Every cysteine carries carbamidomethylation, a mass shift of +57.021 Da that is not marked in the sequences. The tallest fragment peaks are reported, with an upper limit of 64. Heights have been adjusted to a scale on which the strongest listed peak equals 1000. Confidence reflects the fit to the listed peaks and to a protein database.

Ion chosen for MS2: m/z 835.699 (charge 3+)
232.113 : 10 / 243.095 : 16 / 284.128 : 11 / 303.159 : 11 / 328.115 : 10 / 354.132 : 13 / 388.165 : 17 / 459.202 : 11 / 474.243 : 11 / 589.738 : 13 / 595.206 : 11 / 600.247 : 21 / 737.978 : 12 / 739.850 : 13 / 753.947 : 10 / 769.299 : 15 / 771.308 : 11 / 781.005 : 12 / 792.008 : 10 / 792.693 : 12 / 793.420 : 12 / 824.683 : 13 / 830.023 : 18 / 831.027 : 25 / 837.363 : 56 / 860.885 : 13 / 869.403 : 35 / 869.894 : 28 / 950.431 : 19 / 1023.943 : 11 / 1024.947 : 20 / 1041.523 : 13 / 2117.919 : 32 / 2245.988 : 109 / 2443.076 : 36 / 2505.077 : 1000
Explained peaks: 232.113 = a2, 388.165 = b3, 459.202 = b4, 739.850 = y13^2, 769.299 = b6, 830.023 = precursor-17^3, 950.431 = y17^2, 1023.943 = y18^2, 2117.919 = y19, 2245.988 = y20, 2505.077 = precursor
Peptide matches:
  MQQAM[Oxidation]YSGNAPADMDKFVEEAR: 90%
PTMs: oxidation on M5; Elemental formula: C104H161N29O37S3; Share of listed intensity explained: 74%; Bond coverage: 6 of 21; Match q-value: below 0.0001; Protein match: Trigger factor (tig, B2UQZ3); Position in protein: 327-348; Taxon: Akkermansia muciniphila; Precursor neutral mass: 2504.075 Da

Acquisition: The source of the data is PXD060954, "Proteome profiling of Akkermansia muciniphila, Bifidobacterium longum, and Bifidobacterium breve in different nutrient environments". Species: Akkermansia muciniphila ATCC BAA-835. Recorded for this sample: strain: ATCC BAA-835; treatment: monoculture; medium: BHI base medium; material: cell pellet; time: 24 h. The digestion used trypsin. The measurements were made on timsTOF Pro.